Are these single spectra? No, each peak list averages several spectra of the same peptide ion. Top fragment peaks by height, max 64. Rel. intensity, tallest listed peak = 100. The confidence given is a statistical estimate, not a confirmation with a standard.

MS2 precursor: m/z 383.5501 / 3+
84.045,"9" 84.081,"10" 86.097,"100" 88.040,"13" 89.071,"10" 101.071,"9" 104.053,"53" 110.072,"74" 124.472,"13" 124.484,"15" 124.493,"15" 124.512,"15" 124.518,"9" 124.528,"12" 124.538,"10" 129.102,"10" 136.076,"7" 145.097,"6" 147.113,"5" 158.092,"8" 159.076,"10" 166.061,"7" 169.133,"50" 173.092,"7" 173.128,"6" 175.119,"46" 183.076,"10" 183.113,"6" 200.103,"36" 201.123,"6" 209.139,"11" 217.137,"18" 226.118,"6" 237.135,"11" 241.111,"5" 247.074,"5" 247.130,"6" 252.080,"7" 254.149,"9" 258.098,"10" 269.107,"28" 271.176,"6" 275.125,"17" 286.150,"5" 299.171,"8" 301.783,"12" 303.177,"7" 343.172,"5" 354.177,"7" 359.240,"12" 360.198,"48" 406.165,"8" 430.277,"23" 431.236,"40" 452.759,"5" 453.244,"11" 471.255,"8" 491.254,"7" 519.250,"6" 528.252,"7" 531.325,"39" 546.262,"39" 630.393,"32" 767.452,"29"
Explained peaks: imm L/I 86.10, imm H 110.07, imm M 104.05, y1 175.12, y5 531.33, y6 630.39, y7 767.45, MH internal 269.11, y4 430.28, a2 217.14, HH internal 275.13, y3 359.24, HV internal 237.14, HV-CO internal 209.14, y1-NH3 158.09, MHH internal 406.17, TA internal 173.09, a4 491.25, TA-CO internal 145.10, b4 519.25, HH-CO internal 247.13, VT-H2O internal 183.11, VT internal 201.12, VT-CO internal 173.13, y2-NH3 271.18, MH-CO internal 241.11, y8 2+ 452.76
Possible identities:
1) LMHHVTAALR | high, 99%
Elemental formula: C50H85N17O12S | Monoisotopic mass: 1147.6284 Da | Cleavages seen: 7 of 9 | Protein match: Protein translocase subunit SecA (secA, P10408) | Location: 306-315 | Stretches of unproven order: L1-M2, A8-L9

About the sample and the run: Sampled organism(s): Escherichia coli. The fragments were produced by HCD.